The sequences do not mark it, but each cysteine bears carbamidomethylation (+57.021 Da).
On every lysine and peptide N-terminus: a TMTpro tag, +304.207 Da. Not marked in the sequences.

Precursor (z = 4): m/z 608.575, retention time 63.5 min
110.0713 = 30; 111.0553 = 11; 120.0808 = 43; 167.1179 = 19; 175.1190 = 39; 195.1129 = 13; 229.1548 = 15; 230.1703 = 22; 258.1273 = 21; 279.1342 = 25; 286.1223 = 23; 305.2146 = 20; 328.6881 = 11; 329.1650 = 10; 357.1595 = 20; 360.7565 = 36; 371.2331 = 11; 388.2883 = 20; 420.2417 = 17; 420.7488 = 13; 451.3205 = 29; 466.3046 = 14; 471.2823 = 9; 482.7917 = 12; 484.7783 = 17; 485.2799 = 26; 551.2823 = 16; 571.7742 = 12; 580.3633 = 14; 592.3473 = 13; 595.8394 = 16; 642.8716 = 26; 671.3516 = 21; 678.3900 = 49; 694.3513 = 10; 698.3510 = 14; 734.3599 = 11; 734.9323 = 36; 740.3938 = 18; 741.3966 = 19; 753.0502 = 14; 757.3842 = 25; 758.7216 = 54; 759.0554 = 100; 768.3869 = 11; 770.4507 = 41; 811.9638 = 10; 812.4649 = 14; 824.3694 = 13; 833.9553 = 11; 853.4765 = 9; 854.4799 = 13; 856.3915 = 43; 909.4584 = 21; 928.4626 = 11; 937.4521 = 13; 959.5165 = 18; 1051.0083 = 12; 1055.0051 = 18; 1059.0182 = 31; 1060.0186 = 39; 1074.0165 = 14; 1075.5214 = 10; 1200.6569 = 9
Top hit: DMFCAGRVPEEDLKR
Posterior probability: 0.99
Other contenders: none
Mods: only the fixed ones; Molecular formula: C92[13C]14H173N25[15N]4O31S2; Theoretical neutral mass: 2430.2645 Da; Matched intensity: 22%; Bonds covered: 8 of 14; Observed mass: 2430.271 Da; Order not shown by the fragments: C4-R7, P9-E10, E11-D12, L13-K14
Explained peaks:
- b12++, 856.3915
- immonium F, 120.0808
- y1+, 175.1190
- y3++, 360.7565
- y14+++, 671.3516
- intact tag, 305.2146
- b1+, 420.2417
- y7++, 595.8394
- b2+, 551.2823
- b3+, 698.3510
- y5++, 482.7917
- b7++, 571.7742
- b10++, 734.3599

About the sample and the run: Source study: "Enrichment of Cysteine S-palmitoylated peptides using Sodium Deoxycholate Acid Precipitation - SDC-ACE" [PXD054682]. The study's record names Acyrthosiphon pisum and Mus musculus. Recorded for this sample: material: tissue membrane protein fraction (pooled TMT mix of six tissues); tmt channels: kidney, heart, brain, liver, brown adipose tissue, white adipose tissue (2 replicates each), tissue mixture; extract: SDC-ACE enriched de-palmitoylated peptides; method: TMTpro labelling, high pH RP fractionation, Orbitrap Exploris 480, HCD; fraction: high pH fraction 05. The enzyme used for digestion was trypsin. Fragment ions were generated by HCD.